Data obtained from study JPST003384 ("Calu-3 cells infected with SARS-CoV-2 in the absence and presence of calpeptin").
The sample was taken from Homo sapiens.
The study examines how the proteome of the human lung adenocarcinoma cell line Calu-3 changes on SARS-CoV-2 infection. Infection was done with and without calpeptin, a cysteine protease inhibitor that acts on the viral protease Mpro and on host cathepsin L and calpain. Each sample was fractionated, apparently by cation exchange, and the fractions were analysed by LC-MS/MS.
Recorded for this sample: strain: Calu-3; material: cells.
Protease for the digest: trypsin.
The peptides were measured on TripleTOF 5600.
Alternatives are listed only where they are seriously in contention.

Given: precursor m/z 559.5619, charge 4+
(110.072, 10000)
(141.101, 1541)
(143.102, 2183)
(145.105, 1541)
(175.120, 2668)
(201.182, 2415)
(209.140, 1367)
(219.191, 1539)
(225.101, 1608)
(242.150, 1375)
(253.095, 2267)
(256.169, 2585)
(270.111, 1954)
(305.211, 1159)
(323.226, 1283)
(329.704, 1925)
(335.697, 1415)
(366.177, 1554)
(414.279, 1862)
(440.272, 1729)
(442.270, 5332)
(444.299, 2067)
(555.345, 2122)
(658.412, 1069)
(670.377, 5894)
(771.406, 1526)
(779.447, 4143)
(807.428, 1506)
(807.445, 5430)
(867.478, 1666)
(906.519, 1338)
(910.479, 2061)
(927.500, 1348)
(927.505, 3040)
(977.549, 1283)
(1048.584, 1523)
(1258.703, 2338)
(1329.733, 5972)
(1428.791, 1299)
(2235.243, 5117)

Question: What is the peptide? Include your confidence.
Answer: [iTRAQ8plex]-HLDHVAALFPGDVDRLR
ID confidence: firm

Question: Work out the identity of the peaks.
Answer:
m/z 110.072: Imm-H
m/z 175.120: y1
m/z 242.150: int VAA
m/z 253.095: int DH
m/z 270.111: int PGD
m/z 305.211: tag ion
m/z 329.704: y5++
m/z 335.697: b3++
m/z 366.177: int LDH
m/z 414.279: a1
m/z 442.270: b1
m/z 444.299: y3
m/z 555.345: b2
m/z 658.412: y5
m/z 670.377: b3
m/z 779.447: a4
m/z 807.445: b4
m/z 906.519: b5
m/z 910.479: y8-NH3
m/z 927.500: y8
m/z 977.549: b6
m/z 1048.584: b7
m/z 1258.703: y11
m/z 1329.733: y12
m/z 1428.791: y13
m/z 2235.243: precursor